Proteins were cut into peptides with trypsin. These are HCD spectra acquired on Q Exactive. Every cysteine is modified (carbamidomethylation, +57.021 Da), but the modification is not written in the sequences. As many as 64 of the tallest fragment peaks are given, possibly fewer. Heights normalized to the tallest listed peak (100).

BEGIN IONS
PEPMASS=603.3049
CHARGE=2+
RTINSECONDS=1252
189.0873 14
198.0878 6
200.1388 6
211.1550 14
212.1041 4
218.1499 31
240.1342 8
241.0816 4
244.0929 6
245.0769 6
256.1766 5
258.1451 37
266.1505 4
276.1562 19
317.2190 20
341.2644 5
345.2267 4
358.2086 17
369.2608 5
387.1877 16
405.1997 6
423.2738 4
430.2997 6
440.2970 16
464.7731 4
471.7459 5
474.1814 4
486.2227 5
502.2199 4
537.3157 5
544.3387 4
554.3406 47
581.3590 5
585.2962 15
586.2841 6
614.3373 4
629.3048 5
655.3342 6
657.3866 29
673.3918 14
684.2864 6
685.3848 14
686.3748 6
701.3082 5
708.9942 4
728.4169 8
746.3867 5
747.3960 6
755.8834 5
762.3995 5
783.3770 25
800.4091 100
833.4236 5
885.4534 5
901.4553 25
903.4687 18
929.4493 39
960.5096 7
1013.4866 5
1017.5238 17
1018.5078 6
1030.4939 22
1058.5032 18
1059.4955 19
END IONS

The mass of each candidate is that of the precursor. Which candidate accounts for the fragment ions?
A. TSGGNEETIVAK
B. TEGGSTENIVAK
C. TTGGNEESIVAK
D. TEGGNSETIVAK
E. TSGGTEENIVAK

It is E, TSGGTEENIVAK.

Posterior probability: 99%
Peaks accounted for: b2 = 189.0873, y2-H2O = 200.1388, y2 = 218.1499, y3 = 317.2190, y4 = 430.2997, y9-H2O 2+ = 471.7459, y5 = 544.3387, y6 = 673.3918, y8-H2O = 885.4534, y8 = 903.4687, y9 = 960.5096, y10 = 1017.5238, b11 = 1059.4955
Likely also present: RVLANMDEEK, 2+, precursor 602.80. Ions: b2 = 256.1766, y2 = 276.1562, b3 = 369.2608, y3 = 405.1997, b4 = 440.2970, b5 = 554.3406, b6 = 685.3848, b7 = 800.4091, b8 = 929.4493